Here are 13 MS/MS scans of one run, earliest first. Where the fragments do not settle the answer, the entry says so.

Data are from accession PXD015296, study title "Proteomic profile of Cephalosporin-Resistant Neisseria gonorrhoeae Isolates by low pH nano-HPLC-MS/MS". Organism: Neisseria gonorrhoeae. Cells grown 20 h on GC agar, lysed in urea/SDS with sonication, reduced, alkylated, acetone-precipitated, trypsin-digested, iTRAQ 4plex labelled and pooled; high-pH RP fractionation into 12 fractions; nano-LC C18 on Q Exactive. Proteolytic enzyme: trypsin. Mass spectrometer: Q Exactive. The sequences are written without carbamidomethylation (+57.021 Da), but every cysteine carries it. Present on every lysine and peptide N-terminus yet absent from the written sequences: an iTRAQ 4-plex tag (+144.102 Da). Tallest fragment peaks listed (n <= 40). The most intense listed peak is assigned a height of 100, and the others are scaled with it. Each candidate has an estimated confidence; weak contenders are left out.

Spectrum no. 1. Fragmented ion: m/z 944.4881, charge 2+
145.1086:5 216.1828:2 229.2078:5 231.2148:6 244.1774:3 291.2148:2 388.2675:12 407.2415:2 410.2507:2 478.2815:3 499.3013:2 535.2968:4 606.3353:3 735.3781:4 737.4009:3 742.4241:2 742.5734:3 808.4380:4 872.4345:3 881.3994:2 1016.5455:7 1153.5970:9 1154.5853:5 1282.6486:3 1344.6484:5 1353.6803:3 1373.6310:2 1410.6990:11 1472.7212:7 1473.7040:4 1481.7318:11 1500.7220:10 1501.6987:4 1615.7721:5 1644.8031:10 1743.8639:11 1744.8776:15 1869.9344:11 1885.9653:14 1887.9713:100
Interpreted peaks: no ion series assigned
Possible sequences: unassigned

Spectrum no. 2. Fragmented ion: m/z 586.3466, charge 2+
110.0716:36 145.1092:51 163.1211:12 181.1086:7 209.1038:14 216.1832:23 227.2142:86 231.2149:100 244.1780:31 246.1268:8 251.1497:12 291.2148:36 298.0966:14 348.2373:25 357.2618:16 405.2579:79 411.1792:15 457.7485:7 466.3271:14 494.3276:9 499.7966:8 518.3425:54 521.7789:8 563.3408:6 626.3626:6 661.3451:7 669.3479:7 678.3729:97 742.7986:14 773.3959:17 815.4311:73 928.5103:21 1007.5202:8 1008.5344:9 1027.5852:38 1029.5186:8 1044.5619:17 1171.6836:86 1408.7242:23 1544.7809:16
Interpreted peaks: 291.2148 y1 +K, 348.2373 y2 +G, 405.2579 y3 +G, 518.3425 y4 +I, 678.3729 y5 +C, 815.4311 y6 +H, 928.5103 y7 +L, 244.1780 b1 +V, 357.2618 b2 +L, 661.3451 y5-NH3, 216.1832 a1, 466.3271 a3, 1171.6836 prec, 251.1497 LH internal, 298.0966 HC internal, 411.1792 LHC internal, 110.0716 Imm-H, 145.1092 intact tag
Possible sequences:
* VLHCIGGK: 0.99
Precursor mass error: -0.0 ppm
Explained intensity: 62%
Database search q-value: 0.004
Source protein: Bifunctional protein GlmU (glmU, Q50986)
Organism: Neisseria gonorrhoeae

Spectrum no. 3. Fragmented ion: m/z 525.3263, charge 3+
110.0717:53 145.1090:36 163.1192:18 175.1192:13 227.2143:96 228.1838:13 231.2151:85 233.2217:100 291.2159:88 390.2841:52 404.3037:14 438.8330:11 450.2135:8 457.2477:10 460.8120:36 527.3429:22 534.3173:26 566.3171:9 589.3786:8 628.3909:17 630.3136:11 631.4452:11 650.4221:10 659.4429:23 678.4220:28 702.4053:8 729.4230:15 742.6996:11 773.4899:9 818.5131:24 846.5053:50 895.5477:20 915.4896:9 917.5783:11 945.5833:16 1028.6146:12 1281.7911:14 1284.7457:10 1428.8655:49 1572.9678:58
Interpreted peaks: 291.2159 y1 +K, 390.2841 y2 +V, 527.3429 y3 +H, 628.3909 y4 +T, 895.5477 y7 +PAV, 1281.7911 y10 +GGK, 678.4220 b4, 846.5053 b6 +PA, 945.5833 b7 +V, 1028.6146 b8-H2O, 650.4221 a4, 818.5131 a6, 917.5783 a7, 1572.9678 prec, 110.0717 Imm-H, 145.1090 intact tag
Possible sequences:
* FGGKPAVTHVK at M+1: 0.99
Explained intensity: 46%
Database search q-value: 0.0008

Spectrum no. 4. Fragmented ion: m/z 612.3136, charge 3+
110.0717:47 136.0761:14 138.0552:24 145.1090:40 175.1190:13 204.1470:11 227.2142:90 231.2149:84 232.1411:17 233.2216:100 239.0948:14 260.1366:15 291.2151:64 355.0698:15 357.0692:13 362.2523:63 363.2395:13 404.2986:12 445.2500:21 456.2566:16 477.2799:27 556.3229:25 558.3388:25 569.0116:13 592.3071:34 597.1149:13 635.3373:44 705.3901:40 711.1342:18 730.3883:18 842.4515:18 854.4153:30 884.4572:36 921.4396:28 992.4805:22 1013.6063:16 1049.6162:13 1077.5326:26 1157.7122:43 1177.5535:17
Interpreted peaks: 291.2151 y1 +K, 362.2523 y2 +A, 477.2799 y3 +D, 592.3071 y4 +D, 705.3901 y5 +L, 842.4515 y6 +H, 232.1411 b1 +S, 556.3229 b4 +PLN, 921.4396 b7 +YSD, 992.4805 b8 +A, 204.1470 a1, 110.0717 Imm-H, 136.0761 Imm-Y, 145.1090 intact tag
Possible sequences:
* SPLNYSDAHLDDAK at M+1: 0.99
Explained intensity: 38%
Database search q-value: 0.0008
Source protein: Cysteine--tRNA ligase (cysS, Q5F5D6)
Organism: Neisseria gonorrhoeae

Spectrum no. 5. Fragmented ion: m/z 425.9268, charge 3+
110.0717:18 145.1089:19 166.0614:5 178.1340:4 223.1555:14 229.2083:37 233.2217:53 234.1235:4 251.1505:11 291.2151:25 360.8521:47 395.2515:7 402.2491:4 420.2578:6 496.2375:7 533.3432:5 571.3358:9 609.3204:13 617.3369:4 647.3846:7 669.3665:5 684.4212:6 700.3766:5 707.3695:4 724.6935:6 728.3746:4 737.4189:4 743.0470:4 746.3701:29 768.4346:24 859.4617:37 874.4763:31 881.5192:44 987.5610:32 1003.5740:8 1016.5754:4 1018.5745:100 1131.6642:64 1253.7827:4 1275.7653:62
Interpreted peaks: no ion series assigned
Possible sequences: no peptide assigned

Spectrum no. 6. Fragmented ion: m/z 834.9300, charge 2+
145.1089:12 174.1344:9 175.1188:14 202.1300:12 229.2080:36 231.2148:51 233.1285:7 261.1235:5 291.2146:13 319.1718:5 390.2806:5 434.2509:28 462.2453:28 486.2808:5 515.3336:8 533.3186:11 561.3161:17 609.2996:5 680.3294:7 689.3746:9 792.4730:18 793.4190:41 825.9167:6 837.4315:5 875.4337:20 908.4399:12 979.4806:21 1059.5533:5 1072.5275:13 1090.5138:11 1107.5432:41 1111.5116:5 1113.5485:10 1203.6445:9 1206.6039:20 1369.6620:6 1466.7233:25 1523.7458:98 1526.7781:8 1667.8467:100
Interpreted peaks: 175.1188 y1 +R, 609.2996 y5, 680.3294 y6 +A, 793.4190 y7 +L, 908.4399 y8 +D, 979.4806 y9 +A, 1107.5432 y10 +Q, 1206.6039 y11 +V, 1369.6620 y12 +Y, 1466.7233 y13 +P, 202.1300 b1 +G, 462.2453 b3 +PY, 561.3161 b4 +V, 689.3746 b5 +Q, 875.4337 b7 +AD, 1059.5533 b9 +LA, 1090.5138 y10-NH3, 174.1344 a1, 434.2509 a3, 533.3186 a4, 825.9167 prec-NH3²⁺, 1667.8467 prec, 233.1285 PY-CO internal, 261.1235 PY internal, 145.1089 intact tag
Possible sequences:
* GPYVQADLAYAAER at M+1: 0.99
Explained intensity: 62%
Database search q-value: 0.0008

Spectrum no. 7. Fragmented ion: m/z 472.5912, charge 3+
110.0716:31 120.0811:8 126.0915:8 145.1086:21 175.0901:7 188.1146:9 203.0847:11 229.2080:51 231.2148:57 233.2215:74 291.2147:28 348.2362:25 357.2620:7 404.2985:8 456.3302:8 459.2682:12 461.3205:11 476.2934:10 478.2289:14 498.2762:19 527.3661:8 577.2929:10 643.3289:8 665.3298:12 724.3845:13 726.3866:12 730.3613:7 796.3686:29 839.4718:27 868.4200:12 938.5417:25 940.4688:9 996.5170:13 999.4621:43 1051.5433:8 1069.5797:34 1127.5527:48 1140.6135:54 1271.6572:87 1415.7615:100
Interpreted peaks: 291.2147 y1 +K, 348.2362 y2 +G, 476.2934 y3 +Q, 726.3866 y5 +ID[Cation:Na], 839.4718 y6 +L, 938.5417 y7 +V, 1069.5797 y8 +M, 1140.6135 y9 +A, 478.2289 b3 +MAM, 577.2929 b4 +V, 940.4688 b7 +LID[Cation:Na], 459.2682 y3-NH3, 1415.7615 prec, 145.1086 intact tag
Possible sequences:
* MAMVLIDQGK with a sodium ion in place of a proton (+21.982 Da) (unlocalised): 0.90

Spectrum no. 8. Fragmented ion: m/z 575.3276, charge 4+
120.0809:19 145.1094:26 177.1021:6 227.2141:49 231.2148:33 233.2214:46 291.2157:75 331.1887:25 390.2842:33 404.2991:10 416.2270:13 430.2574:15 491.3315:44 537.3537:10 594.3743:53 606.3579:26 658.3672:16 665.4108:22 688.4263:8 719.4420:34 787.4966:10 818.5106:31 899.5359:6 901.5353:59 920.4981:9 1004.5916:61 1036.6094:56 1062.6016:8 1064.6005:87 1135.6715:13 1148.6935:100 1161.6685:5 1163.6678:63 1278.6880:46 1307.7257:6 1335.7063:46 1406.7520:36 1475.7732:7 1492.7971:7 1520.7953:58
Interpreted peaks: 291.2157 y1 +K, 390.2842 y2 +V, 537.3537 y3 +F, 594.3743 y4 +G, 665.4108 y5 +A, 416.2270 b3 +VGD, 688.4263 b4 +K, 787.4966 b5 +V, 901.5353 b6 +N, 1064.6005 b7 +Y, 1163.6678 b8 +V, 1278.6880 b9 +N[Deamidated], 1335.7063 b10 +G, 1406.7520 b11 +A, 1520.7953 b12 +N, 1036.6094 a7, 1135.6715 a8, 1307.7257 a10, 1492.7971 a12, 120.0809 Imm-F, 145.1094 intact tag
Possible sequences:
* VGDKVNYVN[Deamidated]GANIAGFVK: 0.80
* VGDKVNYVNGAN[Deamidated]IAGFVK: 0.10

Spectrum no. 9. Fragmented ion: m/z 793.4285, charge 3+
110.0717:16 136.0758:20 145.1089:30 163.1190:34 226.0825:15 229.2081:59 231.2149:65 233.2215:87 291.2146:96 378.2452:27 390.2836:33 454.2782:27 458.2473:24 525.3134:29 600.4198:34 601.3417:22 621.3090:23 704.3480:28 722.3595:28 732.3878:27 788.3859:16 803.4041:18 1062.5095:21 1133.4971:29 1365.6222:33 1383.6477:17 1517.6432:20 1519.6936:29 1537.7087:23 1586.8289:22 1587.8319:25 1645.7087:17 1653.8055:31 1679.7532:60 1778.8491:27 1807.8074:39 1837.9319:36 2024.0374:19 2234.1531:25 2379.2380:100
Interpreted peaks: 291.2146 y1 +K, 390.2836 y2 +V, 600.4198 y4 +PI, 1365.6222 b10, 1537.7087 b12 +AT, 1778.8491 b14 +LQ, 1519.6936 b12-H2O, 110.0717 Imm-H, 145.1089 intact tag
Possible sequences:
* NNSHQEFTLQATLQPIVK, carrying a sodium ion in place of a proton (+21.982 Da) at an undetermined site: 0.40

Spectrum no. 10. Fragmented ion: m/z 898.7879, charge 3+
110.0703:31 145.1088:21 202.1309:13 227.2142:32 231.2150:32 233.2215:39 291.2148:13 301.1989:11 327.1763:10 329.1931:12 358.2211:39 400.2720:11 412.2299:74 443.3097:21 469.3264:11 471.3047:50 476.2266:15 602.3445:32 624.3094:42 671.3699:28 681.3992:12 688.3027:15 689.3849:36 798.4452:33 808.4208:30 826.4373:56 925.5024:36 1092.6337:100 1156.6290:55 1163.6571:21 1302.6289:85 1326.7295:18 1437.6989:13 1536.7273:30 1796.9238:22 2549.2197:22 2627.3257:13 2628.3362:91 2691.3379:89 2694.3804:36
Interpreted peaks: 329.1931 y3 +PGR, 476.2266 y4 +M[Oxidation], 688.3027 y6 +PD, 1156.6290 y9 +PVK, 202.1309 b1 +G, 301.1989 b2 +V, 358.2211 b3 +G, 471.3047 b4 +L, 602.3445 b5 +M, 826.4373 b7 +SH, 925.5024 b8 +V, 1302.6289 b11 +FDD, 1536.7273 b13 +YA, 412.2299 y4-CH4SO, 624.3094 y6-CH4SO, 1092.6337 y9-CH4SO, 1326.7295 y11-CH4SO, 671.3699 b6-H2O, 808.4208 b7-H2O, 443.3097 a4, 798.4452 a7, 469.3264 PVK internal, 110.0703 Imm-H, 145.1088 intact tag
Possible sequences:
* GVGLMSHVFDDYAPVKPDM[Oxidation]PGR at M+2: 0.99
Explained intensity: 64%
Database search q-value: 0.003

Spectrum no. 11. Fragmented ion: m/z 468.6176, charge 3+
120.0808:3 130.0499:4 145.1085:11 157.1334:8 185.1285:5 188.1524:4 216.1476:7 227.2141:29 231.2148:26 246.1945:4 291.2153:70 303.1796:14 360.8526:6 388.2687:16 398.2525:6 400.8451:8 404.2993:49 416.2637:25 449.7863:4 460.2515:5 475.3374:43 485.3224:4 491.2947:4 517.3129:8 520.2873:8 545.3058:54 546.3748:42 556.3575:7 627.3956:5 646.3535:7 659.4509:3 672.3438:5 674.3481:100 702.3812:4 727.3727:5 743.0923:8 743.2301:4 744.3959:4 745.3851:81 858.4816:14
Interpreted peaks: 291.2153 y1 +K, 404.2993 y2 +L, 475.3374 y3 +A, 546.3748 y4 +A, 216.1476 b1 +A, 303.1796 b2 +S, 416.2637 b3 +L, 545.3058 b4 +E, 674.3481 b5 +E, 745.3851 b6 +A, 398.2525 b3-H2O, 727.3727 b6-H2O, 188.1524 a1, 388.2687 a3, 517.3129 a4, 646.3535 a5, 157.1334 AL-CO internal, 185.1285 AL internal, 145.1085 intact tag
Possible sequences:
* ASLEEALAALK: 0.99
Precursor mass error: +2.5 ppm
Explained intensity: 78%
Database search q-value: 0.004

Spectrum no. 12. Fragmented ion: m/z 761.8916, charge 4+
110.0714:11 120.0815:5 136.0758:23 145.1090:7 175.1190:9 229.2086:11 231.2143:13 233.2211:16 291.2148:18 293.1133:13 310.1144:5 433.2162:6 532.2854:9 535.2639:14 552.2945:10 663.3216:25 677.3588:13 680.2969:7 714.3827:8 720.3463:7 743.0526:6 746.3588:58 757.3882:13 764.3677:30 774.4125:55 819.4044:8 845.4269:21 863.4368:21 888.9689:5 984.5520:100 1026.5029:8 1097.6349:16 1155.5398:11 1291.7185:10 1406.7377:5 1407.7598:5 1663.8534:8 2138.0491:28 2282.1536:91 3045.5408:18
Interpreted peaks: 175.1190 y1 +R, 677.3588 y5, 774.4125 y6 +P, 984.5520 y8 +PL, 1097.6349 y9 +L, 1291.7185 y11 +GH, 1406.7377 y12 +N[Deamidated], 1663.8534 y14 +EQ, 888.9689 y15²⁺ +L, 535.2639 b4, 663.3216 b5 +Q, 764.3677 b6 +T, 863.4368 b7 +V, 1026.5029 b8 +Y, 1155.5398 b9 +E, 746.3588 b6-H2O, 845.4269 b7-H2O, 757.3882 prec-H2O⁴⁺, 293.1133 YE internal, 310.1144 N[Deamidated]GH internal, 110.0714 Imm-H, 120.0815 Imm-F, 136.0758 Imm-Y, 145.1090 intact tag
Possible sequences:
* FEGGQTVYELLEQN[Deamidated]GHLPLPPYIER: 0.98
Precursor mass error: -1.3 ppm
Explained intensity: 65%
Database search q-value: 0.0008
Source protein: S-adenosylmethionine:tRNA ribosyltransferase-isomerase (queA, Q5FAH3)
Organism: Neisseria gonorrhoeae

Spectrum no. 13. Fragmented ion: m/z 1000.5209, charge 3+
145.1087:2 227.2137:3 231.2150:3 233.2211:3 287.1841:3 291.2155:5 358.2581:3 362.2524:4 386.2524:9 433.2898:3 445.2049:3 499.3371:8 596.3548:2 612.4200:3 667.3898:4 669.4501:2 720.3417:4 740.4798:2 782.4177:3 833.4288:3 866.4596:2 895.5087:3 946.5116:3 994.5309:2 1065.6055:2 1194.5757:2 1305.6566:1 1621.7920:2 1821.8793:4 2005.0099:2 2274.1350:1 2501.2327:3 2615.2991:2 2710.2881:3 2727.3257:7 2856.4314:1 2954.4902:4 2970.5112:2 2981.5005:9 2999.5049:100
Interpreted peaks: 291.2155 y1 +K, 362.2524 y2 +A, 433.2898 y3 +A, 596.3548 y4 +Y, 667.3898 y5 +A, 782.4177 y6 +D, 895.5087 y7 +L, 1065.6055 y9 +AV, 1194.5757 y22²⁺, 2501.2327 y23 +L, 287.1841 b2 +AA, 386.2524 b3 +V, 499.3371 b4 +L, 612.4200 b5 +L, 740.4798 b7 +GA, 1621.7920 b15, 1821.8793 b17 +AE, 358.2581 a3, 994.5309 prec-H2O³⁺, 145.1087 intact tag
Possible sequences:
* AAVLLGATACPDLSDAELAVLDAYAAK and a sodium ion in place of a proton (+21.982 Da), position not fixed by the fragments: 0.90
Source protein: IspA protein (ispA, A0A1D3FGE2)
Organism: Neisseria gonorrhoeae